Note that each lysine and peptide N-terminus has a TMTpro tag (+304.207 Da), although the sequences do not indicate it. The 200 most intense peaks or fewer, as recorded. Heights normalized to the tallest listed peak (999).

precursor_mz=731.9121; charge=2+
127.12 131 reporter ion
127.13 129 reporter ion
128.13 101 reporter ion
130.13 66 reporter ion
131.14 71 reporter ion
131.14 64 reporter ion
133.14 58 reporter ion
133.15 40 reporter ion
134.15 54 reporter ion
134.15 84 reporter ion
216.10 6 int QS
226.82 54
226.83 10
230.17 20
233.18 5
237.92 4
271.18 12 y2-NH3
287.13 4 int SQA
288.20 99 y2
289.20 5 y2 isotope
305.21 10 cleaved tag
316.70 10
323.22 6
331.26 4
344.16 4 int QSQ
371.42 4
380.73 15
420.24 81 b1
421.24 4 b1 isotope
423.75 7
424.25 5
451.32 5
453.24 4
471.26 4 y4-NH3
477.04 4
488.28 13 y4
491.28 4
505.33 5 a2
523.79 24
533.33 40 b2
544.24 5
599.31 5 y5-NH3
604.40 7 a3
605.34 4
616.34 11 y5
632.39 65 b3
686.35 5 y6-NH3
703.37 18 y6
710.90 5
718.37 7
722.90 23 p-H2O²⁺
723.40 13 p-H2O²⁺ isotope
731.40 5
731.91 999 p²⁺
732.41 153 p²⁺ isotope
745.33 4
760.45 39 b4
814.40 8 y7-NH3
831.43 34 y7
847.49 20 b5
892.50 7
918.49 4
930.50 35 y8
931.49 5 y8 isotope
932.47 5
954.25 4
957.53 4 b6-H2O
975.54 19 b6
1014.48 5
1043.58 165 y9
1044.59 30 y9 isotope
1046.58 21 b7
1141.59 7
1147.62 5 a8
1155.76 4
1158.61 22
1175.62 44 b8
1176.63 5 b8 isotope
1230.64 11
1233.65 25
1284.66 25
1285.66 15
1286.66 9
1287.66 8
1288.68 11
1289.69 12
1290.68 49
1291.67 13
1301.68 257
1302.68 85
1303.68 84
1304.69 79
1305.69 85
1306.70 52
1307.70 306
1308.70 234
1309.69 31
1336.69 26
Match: DLVQSQAEIR
Est. probability: 0.99
Chemical formula: C56[13C]7H108N16[15N]2O21
Monoisotopic mass: 1461.8112 Da
Share of listed intensity explained: 62%
Cleavages seen: 8 of 9
Precursor neutral mass: 1461.810 Da
Residues whose order the peaks leave open: I9-R10

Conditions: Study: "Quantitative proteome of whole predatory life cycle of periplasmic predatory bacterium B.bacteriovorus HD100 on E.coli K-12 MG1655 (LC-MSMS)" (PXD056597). organism=Bdellovibrio bacteriovorus HD100. Sample conditions: strain: HD100 and K-12 MG1655; material: cell pellet; genotype: wild type; medium: Ca/HEPES buffer. Protein digestion was performed with trypsin. Instrument of acquisition: Orbitrap Fusion Lumos.